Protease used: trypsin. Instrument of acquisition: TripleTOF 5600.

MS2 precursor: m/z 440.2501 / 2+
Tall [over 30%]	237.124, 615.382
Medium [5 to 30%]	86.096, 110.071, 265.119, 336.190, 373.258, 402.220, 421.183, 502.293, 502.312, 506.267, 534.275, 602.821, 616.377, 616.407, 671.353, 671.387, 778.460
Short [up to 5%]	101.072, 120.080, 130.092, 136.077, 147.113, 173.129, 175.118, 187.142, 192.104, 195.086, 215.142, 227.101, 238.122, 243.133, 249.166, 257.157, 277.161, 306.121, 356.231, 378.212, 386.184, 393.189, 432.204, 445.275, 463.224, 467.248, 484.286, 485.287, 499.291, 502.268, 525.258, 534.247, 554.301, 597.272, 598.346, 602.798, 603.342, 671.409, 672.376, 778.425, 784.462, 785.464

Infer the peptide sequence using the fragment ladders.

In neutral form, the 2+ precursor at m/z 440.2501 has a mass of 878.486 Da.

The y ladder begins at 19.018 (water plus a proton) and is read from the C-terminus:
y1 175.118: +156.100 = R
y3 373.258: +198.140 = maybe V + V
y4 502.293: +129.035 = E
y5 615.382: +113.089 = L/I
y6 778.460: +163.078 = Y
Subtracting the last y ion from MH+: 101.03 = T

Result: TYLE<198.140>R, incomplete where a mass is shown. L stands for leucine or isoleucine, which have the same mass.

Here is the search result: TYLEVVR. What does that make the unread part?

VV weighs 198.137, for the gap of 198.140.
Total: 878.486 Da calculated, 878.486 Da from the precursor.

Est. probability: 0.99
Peak identities:
ion	m/z
imm L/I	86.096
imm Y	136.077
y1	175.118
a2	237.124
internal-LE	243.133
y2-NH3	257.157
b2	265.119
y3-NH3	356.231
y3	373.258
y4-H2O	484.286
y4	502.293
y5-NH3	598.346
y5	615.382
y6	778.460